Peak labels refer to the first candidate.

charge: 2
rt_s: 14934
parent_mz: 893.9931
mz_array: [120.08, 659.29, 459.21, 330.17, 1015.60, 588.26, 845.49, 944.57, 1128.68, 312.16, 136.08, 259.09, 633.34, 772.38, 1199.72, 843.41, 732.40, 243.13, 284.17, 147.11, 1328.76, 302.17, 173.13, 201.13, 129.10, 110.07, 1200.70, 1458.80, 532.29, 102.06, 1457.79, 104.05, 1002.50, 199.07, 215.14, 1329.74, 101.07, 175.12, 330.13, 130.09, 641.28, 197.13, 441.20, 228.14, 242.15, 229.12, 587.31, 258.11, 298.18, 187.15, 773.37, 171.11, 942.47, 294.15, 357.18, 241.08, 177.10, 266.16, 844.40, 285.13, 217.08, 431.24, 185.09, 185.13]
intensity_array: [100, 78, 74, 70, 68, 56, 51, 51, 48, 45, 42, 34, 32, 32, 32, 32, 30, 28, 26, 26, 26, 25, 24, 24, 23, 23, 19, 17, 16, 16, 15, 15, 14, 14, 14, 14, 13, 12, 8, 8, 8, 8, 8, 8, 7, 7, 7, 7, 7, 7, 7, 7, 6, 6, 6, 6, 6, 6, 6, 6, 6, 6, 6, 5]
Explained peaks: [(147.11, "y1"), (284.17, "y2"), (431.24, "y3"), (532.29, "y4"), (633.34, "y5"), (732.40, "y6"), (845.49, "y7"), (944.57, "y8"), (1015.60, "y9"), (1128.68, "y10"), (1199.72, "y11"), (588.26, "b5"), (659.29, "b6"), (772.38, "b7"), (843.41, "b8"), (942.47, "b9"), (129.10, "y1-H2O"), (130.09, "y1-NH3"), (266.16, "y2-H2O"), (641.28, "b6-H2O"), (171.11, "internal AV"), (173.13, "internal SL-CO"), (185.13, "internal AL"), (201.13, "internal SL"), (215.14, "internal LE-CO"), (243.13, "internal LE"), (258.11, "internal EQ"), (285.13, "internal FH"), (302.17, "internal VTT"), (312.16, "internal SLE-H2O"), (330.17, "internal SLE"), (101.07, "Imm-Q"), (102.06, "Imm-E"), (110.07, "Imm-H"), (120.08, "Imm-F")]
Hits:
1. (carb)-SSLEQALAVLVTTFHK - confident
Precursor error: +5.1 ppm
Explained intensity: 72%
Backbone bonds with an ion: 11 of 15
Neutral mass: 1785.972 Da

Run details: Taxon: Homo sapiens. The sample: material: cell line; clinical group: cervical cancer; strain: ME180C13. Fragmentation type: HCD.